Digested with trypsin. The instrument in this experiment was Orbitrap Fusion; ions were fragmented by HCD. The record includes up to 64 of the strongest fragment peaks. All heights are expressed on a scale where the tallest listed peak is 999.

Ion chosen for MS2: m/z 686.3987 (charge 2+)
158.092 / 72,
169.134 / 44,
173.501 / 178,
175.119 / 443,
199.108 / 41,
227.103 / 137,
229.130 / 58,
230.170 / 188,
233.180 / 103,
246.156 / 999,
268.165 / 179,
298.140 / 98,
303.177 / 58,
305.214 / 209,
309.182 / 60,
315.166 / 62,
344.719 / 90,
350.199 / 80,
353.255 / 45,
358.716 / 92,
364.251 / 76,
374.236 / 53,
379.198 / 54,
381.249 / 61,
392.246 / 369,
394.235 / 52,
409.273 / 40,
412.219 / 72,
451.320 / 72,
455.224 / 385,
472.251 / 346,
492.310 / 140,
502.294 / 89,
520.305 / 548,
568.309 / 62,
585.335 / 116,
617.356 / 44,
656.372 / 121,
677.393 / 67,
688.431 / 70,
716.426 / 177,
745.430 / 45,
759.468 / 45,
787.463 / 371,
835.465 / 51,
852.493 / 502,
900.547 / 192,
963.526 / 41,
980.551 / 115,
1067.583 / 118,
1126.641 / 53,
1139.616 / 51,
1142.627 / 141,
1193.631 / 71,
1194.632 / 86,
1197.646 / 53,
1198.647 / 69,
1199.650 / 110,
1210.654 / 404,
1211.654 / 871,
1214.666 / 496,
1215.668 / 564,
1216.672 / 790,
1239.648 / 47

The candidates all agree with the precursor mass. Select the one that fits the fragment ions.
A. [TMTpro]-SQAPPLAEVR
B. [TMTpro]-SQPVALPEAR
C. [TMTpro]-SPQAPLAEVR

B

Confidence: 0.99
Assignments:
- y1-NH3, 158.09
- y1, 175.12
- int PE-CO, 199.11
- int PE, 227.10
- y2-NH3, 229.13
- y2, 246.16
- int PVA, 268.17
- int PEA, 298.14
- cleaved tag, 305.21
- a1, 364.25
- int PVAL, 381.25
- b1, 392.25
- y4-NH3, 455.22
- y4, 472.25
- a2, 492.31
- b2-H2O, 502.29
- b2, 520.31
- y5-NH3, 568.31
- y5, 585.34
- b3, 617.36
- y6, 656.37
- precursor-H2O^2, 677.39
- a4, 688.43
- b4, 716.43
- a5, 759.47
- b5, 787.46
- y8-NH3, 835.47
- y8, 852.49
- b6, 900.55
- y9-NH3, 963.53
- y9, 980.55
- b8, 1126.64